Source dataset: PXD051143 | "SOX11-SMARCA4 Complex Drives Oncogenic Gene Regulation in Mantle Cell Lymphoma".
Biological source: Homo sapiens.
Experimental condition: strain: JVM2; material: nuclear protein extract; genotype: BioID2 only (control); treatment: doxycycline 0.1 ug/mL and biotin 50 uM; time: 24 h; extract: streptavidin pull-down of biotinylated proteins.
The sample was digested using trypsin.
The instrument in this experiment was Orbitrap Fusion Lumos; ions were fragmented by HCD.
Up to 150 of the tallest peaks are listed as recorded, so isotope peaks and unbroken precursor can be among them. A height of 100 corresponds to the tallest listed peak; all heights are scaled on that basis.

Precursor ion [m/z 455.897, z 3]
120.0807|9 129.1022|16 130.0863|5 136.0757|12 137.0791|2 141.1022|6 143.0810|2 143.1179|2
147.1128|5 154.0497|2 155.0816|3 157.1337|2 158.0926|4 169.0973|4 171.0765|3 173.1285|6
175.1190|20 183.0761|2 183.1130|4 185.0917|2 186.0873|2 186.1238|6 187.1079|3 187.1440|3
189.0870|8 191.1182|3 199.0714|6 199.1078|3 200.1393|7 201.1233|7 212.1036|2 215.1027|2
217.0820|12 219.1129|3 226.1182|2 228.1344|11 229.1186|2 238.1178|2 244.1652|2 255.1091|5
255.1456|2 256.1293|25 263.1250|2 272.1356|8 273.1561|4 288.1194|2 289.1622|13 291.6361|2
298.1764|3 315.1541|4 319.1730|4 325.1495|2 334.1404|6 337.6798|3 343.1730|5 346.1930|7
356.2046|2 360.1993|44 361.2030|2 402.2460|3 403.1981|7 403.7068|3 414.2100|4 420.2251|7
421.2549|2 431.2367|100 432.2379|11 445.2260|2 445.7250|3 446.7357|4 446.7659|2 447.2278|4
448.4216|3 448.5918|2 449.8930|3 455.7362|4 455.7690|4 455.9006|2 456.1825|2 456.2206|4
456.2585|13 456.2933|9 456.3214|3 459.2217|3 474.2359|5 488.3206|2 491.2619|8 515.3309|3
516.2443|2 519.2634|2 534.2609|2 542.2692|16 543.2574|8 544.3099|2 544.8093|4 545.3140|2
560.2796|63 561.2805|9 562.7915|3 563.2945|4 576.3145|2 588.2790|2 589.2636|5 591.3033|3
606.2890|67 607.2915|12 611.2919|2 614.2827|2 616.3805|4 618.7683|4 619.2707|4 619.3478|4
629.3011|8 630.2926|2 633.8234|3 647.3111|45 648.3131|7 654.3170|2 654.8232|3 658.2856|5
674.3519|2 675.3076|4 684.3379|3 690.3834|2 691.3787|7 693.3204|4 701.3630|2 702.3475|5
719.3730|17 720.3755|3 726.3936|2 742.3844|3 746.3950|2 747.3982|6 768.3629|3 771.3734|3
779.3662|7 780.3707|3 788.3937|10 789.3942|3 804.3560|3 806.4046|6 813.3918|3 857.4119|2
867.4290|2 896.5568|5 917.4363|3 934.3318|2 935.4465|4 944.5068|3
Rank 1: (+57.02)-SKFADLSEAANR
Estimated confidence: 0.45
Next best: SK(+57.02)FADLSEAANR (0.25)
Precursor neutral mass: 1364.669 Da
Ion assignments (best match):
120.0807,F immonium
143.0810,internal AA
158.0926,y1-NH3
173.1285,internal LS-CO
175.1190,y1
183.1130,internal LS-H2O
186.0873,internal AN
189.0870,internal SE-CO
191.1182,internal FA-CO
199.0714,internal SE-H2O
201.1233,internal LS
217.0820,internal SE
219.1129,internal FA
229.1186,internal DL
255.1456,b2-H2O
256.1293,b2-NH3
272.1356,y2-NH3
273.1561,b2
288.1194,internal SEA
289.1622,y2
315.1541,y6-H2O^2
334.1404,internal FAD
343.1730,y3-NH3
360.1993,y3
361.2030,y3 M+1
403.1981,b3-NH3
403.7068,b7^2
414.2100,y4-NH3
420.2251,b3
431.2367,y4
432.2379,y4 M+1
447.2278,internal FADL
449.8930,p-H2O^3
455.9006,p^3
459.2217,b8-H2O^2
474.2359,b4-NH3
491.2619,b4
542.2692,y5-H2O
543.2574,y5-NH3
560.2796,y5
561.2805,y5 M+1
588.2790,b5-H2O
589.2636,b5-NH3
606.2890,b5
607.2915,b5 M+1
629.3011,y6-H2O
647.3111,y6
648.3131,y6 M+1
691.3787,a6
701.3630,b6-H2O
702.3475,b6-NH3
719.3730,b6
720.3755,b6 M+1
742.3844,y7-H2O
788.3937,b7-H2O
789.3942,b7-H2O M+1
806.4046,b7
857.4119,y8-H2O
917.4363,b8-H2O
935.4465,b8